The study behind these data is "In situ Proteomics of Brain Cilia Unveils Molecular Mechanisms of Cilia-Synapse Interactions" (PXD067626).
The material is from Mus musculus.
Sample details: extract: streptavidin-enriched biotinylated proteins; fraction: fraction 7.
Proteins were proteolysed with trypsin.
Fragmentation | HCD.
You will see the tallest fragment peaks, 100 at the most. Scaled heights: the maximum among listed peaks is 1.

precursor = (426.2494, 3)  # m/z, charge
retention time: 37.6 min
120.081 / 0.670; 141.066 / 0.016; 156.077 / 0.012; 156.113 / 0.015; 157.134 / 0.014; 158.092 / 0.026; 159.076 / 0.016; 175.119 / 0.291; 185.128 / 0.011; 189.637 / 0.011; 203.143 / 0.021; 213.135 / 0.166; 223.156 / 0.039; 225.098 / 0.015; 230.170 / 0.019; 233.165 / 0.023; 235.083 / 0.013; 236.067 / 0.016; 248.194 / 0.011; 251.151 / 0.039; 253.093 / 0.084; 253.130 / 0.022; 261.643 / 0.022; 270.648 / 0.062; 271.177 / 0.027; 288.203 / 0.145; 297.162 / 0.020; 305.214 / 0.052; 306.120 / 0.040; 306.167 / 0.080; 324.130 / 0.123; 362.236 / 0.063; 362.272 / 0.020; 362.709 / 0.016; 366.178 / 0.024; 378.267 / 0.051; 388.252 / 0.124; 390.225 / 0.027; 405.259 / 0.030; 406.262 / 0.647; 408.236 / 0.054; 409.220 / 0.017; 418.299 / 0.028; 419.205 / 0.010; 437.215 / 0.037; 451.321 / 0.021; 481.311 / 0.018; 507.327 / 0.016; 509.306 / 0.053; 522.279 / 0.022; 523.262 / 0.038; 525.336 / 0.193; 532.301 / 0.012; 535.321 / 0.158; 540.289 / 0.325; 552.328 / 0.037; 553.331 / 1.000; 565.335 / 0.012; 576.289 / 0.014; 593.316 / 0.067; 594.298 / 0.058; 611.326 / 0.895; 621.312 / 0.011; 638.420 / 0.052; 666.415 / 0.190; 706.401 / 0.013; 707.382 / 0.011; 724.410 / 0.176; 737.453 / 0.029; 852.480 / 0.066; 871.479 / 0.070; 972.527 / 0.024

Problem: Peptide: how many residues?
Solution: Number of residues: 8.

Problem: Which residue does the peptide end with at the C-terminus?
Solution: Arginine (R).

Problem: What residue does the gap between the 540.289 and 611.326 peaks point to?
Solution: The residue mass of alanine (A) is 71.037, which matches the gap of 71.037.

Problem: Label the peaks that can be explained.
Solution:
- 120.081: Imm-F
- 157.134: int(IA-CO)
- 158.092: y1-NH3
- 175.119: y1
- 185.128: int(IA)
- 213.135: y3^2
- 223.156: int(HI-CO)
- 225.098: int(DH-CO)
- 251.151: int(HI)
- 253.093: int(DH)
- 261.643: y4-H2O^2
- 270.648: y4^2
- 271.177: y2-NH3
- 288.203: y2
- 297.162: y5-H2O^2
- 305.214: intact tag
- 306.167: y5^2
- 324.130: int(ADH)
- 362.709: y6^2
- 366.178: int(DHI)
- 378.267: a1
- 406.262: b1
- 408.236: y3-NH3
- 437.215: int(IADH)
- 522.279: y4-H2O
- 523.262: y4-NH3
- 525.336: a2
- 535.321: b2-H2O
- 540.289: y4
- 553.331: b2
- 593.316: y5-H2O
- 594.298: y5-NH3
- 611.326: y5
- 638.420: a3
- 666.415: b3
- 706.401: y6-H2O
- 707.382: y6-NH3
- 724.410: y6
- 737.453: b4
- 852.480: b5
- 871.479: y7

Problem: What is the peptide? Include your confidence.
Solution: (tmtpro)-TFIADHIR, confident, 99%

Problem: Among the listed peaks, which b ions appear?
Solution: b1, b2, b3, b4 and b5.